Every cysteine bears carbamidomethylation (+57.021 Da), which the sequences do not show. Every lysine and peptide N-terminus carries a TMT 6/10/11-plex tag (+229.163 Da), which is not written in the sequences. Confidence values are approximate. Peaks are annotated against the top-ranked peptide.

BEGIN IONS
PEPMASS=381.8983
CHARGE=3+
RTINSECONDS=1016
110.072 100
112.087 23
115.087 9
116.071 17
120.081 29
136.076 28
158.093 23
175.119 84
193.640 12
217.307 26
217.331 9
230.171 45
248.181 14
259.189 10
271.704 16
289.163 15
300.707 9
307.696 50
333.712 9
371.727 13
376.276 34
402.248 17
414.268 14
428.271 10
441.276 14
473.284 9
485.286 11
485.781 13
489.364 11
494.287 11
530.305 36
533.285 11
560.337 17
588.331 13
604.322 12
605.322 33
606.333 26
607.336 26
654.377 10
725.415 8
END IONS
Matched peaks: 175.12 is y1, 289.16 is y2, 402.25 is y3, 473.28 is y4, 530.31 is y5, 193.64 is b1++, 307.70 is b3++, 371.73 is b5++, 428.27 is b6++, 485.29 is b7++, 158.09 is y1-NH3, 654.38 is b4-NH3, 725.42 is b5-NH3, 112.09 is imm R-NH3, 230.17 is tag ion
Peptide: RLDGALNR, probability 40%; or RLDGAINR, probability 40%; or RIDQLNR, probability 15%
Measured neutral mass: 1142.673 Da

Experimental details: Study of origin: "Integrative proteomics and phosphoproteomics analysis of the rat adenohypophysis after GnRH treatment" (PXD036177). The sample originates from Rattus norvegicus. Sample details: material: adenohypophysis; multiplexed conditions: negative control and GnRH (gonadorelin) treated. Enzyme used for proteolysis: trypsin. Fragmentation by HCD; spectra measured on Q Exactive HF.